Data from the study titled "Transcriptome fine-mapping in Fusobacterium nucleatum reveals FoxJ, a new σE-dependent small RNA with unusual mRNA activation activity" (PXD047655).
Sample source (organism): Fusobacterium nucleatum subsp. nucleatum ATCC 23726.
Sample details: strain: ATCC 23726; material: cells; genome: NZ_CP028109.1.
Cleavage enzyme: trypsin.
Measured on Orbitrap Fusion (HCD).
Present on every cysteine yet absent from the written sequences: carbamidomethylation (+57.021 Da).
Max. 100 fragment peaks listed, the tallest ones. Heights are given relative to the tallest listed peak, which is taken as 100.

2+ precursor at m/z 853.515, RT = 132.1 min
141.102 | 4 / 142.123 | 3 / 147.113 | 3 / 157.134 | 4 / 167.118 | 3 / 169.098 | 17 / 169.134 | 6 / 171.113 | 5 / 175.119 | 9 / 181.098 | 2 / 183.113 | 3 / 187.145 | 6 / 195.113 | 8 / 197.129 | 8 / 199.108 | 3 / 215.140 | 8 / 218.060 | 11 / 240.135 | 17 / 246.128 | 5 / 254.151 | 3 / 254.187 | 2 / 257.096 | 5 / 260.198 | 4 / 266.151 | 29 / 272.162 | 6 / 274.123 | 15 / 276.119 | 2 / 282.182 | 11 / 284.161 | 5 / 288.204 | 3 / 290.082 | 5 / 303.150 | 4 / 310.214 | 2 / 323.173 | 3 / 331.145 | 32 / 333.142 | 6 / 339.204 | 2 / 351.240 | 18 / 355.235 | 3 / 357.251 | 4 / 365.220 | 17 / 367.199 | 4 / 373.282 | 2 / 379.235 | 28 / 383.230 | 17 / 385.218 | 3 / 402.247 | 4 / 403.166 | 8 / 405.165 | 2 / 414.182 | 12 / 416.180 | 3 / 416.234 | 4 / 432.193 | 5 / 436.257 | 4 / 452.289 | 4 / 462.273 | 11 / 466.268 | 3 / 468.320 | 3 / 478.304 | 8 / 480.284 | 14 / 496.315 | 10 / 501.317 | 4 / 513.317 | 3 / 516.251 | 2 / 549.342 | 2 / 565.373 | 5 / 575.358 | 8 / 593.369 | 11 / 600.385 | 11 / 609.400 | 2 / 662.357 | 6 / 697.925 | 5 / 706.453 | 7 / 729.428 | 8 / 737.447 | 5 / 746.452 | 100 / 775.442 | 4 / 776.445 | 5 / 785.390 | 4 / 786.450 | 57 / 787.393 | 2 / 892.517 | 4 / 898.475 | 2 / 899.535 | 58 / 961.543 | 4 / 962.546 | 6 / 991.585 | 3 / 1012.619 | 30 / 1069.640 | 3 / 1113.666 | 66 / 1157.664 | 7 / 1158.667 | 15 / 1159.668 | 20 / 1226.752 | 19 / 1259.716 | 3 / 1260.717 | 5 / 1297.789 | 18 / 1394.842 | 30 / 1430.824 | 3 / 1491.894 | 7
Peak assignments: {"y14(2+)": 746.452, "y10": 1113.666, "y8": 899.535, "y7": 786.450, "y9": 1012.619, "y13": 1394.842, "internal-PPA": 266.151, "internal-PPAI": 379.235, "y11": 1226.752, "y12": 1297.789, "internal-PA": 169.098, "internal-PAIT": 383.230, "b5": 480.284, "y5": 600.385, "internal-PAI": 282.182, "b5-H2O": 462.273, "b6": 593.369, "internal-PAITI": 496.315, "y1": 175.119, "b2": 215.140, "b6-H2O": 575.358, "y6": 729.428, "b2-H2O": 197.129, "internal-PP": 195.113, "y14": 1491.894, "a2": 187.145, "a6": 565.373, "internal-IG": 171.113, "y14-H2O(2+)": 737.447, "y13(2+)": 697.925, "y4": 501.317, "internal-PA-CO": 141.102, "y3": 402.247, "internal-TPPA": 367.199, "a5": 452.289, "y3-NH3": 385.218, "internal-PP-CO": 167.118, "y2": 288.204, "internal-TP": 199.108, "internal-PAITII": 609.400, "internal-TP-H2O": 181.098}
Ranking:
  ITPPAITIIGEVVNLR 99%
Chemical formula: C78H136N20O22
Calculated monoisotopic mass: 1705.0138 Da
Backbone bonds with an ion: 14 of 15
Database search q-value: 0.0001
Protein: uroporphyrinogen-III C-methyltransferase (cobA, D5RAQ2)
Observed mass: 1705.015 Da